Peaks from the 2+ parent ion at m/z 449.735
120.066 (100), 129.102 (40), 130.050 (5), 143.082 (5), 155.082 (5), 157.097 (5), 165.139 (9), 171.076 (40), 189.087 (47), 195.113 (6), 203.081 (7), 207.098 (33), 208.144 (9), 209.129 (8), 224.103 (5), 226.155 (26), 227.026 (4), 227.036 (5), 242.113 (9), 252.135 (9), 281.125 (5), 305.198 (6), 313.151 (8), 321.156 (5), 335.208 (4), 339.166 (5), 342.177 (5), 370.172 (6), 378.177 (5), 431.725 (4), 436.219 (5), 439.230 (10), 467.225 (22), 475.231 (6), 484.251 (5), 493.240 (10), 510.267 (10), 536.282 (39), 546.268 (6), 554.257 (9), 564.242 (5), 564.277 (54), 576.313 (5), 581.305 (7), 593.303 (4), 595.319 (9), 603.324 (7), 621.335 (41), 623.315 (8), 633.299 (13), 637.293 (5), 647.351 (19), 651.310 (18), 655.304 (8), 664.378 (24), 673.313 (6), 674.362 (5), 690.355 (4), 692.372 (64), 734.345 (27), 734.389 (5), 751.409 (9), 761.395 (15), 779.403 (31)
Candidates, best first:
  KPPGPSGAST, probable
Chemical formula: C38H63N11O14 | Matched intensity: 55% | Protein match: Myeloid cell nuclear differentiation antigen (MNDA, P41218) | Taxon: Homo sapiens | Observed mass: 897.455 Da | Residues the ladder does not order: K1-P2, P3-G7
Ion assignments: 120.066 -> y1, 155.082 -> int(PG), 189.087 -> y2-H2O, 195.113 -> int(PP), 207.098 -> y2, 208.144 -> b2-H2O, 209.129 -> b2-NH3, 224.103 -> int(GPS-H2O), 226.155 -> b2, 242.113 -> int(GPS), 252.135 -> int(PPG), 305.198 -> b3-H2O, 313.151 -> int(PSGA), 339.166 -> int(PGPS), 436.219 -> int(PPGPS), 467.225 -> int(PGPSGA), 493.240 -> int(PPGPSG), 603.324 -> b7-H2O, 621.335 -> b7, 655.304 -> y8-H2O, 664.378 -> a8, 673.313 -> y8, 674.362 -> b8-H2O, 692.372 -> b8, 751.409 -> a9, 761.395 -> b9-H2O, 779.403 -> b9

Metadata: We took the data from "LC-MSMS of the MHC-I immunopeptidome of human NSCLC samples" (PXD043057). Species sampled: Homo sapiens. Recorded for this sample: material: lung tumor tissue; clinical group: non-small cell lung carcinoma; extract: MHC class I immunoprecipitation (W6/32), eluted peptides. Digestion: none; peptides measured without protease treatment. Acquisition was done on orbitrap.